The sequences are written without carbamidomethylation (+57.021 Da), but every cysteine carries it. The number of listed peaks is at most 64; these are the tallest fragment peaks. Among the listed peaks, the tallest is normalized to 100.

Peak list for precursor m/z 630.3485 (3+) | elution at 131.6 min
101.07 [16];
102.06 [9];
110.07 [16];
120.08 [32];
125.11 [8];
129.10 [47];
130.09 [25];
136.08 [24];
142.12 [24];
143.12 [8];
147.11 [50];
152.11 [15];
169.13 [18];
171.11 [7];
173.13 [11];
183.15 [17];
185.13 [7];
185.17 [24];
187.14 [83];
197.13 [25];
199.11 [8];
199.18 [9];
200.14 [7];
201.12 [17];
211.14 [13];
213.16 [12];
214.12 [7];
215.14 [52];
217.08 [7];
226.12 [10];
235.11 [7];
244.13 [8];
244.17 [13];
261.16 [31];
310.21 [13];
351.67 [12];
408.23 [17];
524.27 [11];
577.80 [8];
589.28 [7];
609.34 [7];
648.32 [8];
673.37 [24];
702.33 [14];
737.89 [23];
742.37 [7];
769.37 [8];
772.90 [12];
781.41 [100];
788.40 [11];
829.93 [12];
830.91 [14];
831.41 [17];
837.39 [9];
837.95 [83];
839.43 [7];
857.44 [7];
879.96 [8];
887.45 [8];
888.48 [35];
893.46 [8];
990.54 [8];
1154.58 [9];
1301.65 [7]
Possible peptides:
* LTISEQNIQRANLFNK, probability 99%
Molecular formula: C82H137N25O26
Precursor mass error: +3.7 ppm
Backbone bonds with an ion: 9 of 15
Protein: Apolipoprotein B-100 (APOB, P04114)
Residues whose order the peaks leave open: N7-L13
Fragment ions: 101.07 immonium Q | 102.06 immonium E | 120.08 immonium F | 129.10 y1-18 | 130.09 y1-17 | 147.11 y1 | 173.13 IS-28 internal | 187.14 a2 | 197.13 b2-18 | 201.12 IS internal | 215.14 b2 | 217.08 SE internal | 244.13 y2-17 | 261.16 y2 | 310.21 b3-18 | 408.23 y3 | 609.34 y10^2 | 673.37 y11^2 | 737.89 y12^2 | 769.37 b7-17 | 772.90 y13-17^2 | 781.41 y13^2 | 837.95 y14^2 | 879.96 y15-17^2 | 888.48 y15^2

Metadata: Sample: Homo sapiens. Experimental condition: method: Q Exactive, LC-MS/MS. The digestion used trypsin. Fragmentation method: HCD.